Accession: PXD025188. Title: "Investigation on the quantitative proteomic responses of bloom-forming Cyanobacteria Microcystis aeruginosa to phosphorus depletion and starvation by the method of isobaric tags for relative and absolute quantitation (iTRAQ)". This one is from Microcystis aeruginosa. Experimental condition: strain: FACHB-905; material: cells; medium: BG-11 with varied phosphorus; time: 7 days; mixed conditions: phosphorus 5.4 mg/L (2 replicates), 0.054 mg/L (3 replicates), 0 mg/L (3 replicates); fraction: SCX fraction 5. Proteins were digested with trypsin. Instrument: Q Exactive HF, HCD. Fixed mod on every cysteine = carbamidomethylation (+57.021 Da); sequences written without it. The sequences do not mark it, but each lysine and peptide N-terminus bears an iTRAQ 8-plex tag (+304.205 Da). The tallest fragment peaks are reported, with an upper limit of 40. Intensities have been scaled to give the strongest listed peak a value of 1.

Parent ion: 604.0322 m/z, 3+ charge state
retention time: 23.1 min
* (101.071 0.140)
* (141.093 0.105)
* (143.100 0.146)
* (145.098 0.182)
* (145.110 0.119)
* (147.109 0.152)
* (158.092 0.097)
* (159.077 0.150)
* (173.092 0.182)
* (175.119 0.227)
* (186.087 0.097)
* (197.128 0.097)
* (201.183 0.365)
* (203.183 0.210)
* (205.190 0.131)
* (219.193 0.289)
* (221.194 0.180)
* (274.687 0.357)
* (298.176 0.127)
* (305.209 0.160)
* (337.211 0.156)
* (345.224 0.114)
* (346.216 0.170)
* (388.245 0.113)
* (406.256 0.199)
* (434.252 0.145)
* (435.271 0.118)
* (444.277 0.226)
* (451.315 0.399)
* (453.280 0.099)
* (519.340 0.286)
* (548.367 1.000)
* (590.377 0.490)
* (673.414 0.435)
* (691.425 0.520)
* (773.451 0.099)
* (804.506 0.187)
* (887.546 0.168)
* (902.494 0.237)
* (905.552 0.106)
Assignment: TLATITATGQPK
Estimated confidence: 0.99
Modified residues: only the fixed ones; Calculated mass: 1809.0821 Da; Share of listed intensity explained: 57%; From protein: Acetylornithine aminotransferase (argD, B0JV60); Position in protein: 162-173; Observed mass: 1809.075 Da; Order not fixed by the main ion series: A7-Q10
Fragment matches: y2 at 548.37, b4 at 691.43, b3 at 590.38, b4-H2O at 673.41, y1 at 451.32, y2(2+) at 274.69, b2 at 519.34, b1 at 406.26, b5 at 804.51, internal AT at 173.09, b6-H2O at 887.55, whole tag at 305.21, internal TG at 159.08, Q immonium at 101.07, b6 at 905.55, internal GQ at 186.09, internal GQ-CO at 158.09